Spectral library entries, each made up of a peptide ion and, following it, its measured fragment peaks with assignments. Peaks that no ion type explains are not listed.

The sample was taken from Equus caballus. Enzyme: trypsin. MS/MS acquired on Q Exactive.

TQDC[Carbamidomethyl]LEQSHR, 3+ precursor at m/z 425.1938
```text
101.072,40% Imm-Q
102.056,51% Imm-E
110.072,100% Imm-H
133.044,52% Imm-C(cam)
156.593,16% y2++
175.120,89% y1
230.114,37% b2
248.070,20% internal DC[Carbamidomethyl]-CO
276.066,43% internal DC[Carbamidomethyl]
312.178,30% y2
399.211,86% y3
510.243,26% y4-NH3
527.271,69% y4
638.302,22% y5-H2O
656.313,77% y5
769.396,38% y6
```
Confidence: confident, 99%